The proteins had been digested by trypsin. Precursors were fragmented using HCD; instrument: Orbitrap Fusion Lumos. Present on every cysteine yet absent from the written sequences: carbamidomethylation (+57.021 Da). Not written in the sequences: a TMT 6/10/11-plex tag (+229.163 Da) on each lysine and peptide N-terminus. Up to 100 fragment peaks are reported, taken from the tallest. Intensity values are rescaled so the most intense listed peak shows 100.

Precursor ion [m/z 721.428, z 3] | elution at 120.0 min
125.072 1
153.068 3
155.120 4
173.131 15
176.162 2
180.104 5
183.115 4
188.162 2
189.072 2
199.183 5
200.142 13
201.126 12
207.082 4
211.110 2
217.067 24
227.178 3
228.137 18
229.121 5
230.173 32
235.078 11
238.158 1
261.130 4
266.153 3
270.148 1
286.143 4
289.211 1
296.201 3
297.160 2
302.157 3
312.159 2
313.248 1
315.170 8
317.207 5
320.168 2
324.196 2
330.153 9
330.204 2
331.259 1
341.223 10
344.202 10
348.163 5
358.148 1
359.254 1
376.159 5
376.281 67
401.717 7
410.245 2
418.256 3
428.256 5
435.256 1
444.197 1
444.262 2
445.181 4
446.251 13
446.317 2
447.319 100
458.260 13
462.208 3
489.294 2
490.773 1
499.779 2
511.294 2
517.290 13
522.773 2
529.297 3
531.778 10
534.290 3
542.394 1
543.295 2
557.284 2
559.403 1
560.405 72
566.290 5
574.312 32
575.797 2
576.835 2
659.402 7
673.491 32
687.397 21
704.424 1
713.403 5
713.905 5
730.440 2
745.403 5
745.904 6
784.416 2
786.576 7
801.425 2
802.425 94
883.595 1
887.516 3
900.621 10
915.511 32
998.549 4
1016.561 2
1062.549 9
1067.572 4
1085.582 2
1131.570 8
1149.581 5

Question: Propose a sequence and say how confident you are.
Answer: SEAGIDIM(ox)SINLLLAK
Match confidence: 0.99

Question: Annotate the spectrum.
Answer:
int. SI-CO 173.131
int. SI-H2O 183.115
int. LL-CO 199.183
int. IN-CO 200.142
int. SI 201.126
int. M(ox)S-CO 207.082
int. M(ox)S-H2O 217.067
int. LL 227.178
int. IN 228.137
int. ID 229.121
intact tag 230.173
int. M(ox)S 235.078
int. IM(ox) 261.130
int. GID 286.143
a1 289.211
int. SIN-H2O 297.160
int. SIN 315.170
b1 317.207
int. IM(ox)S-H2O 330.153
int. INL 341.223
int. IM(ox)S 348.163
y1-NH3 359.254
int. DIM(ox) 376.159
y1 376.281
a2 418.256
int. SINL 428.256
b2 446.251
y2 447.319
int. M(ox)SIN 462.208
a3 489.294
b3 517.290
y3-H2O 542.394
y3 560.405
b4 574.312
a5 659.402
y4 673.491
b5 687.397
b6-H2O 784.416
y5 786.576
b6 802.425
y6-NH3 883.595
a7 887.516
y6 900.621
b7 915.511
b8-CH4SO 998.549
b8 1062.549
b9-CH4SO 1085.582
b9-H2O 1131.570
b9 1149.581

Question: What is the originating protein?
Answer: Iron-sulfur cluster carrier protein (Dhaf_1985, B8FRB0), residues 103 to 118.

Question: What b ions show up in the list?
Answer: b1, b2, b3, b4, b5, b6, b7, b8 and b9.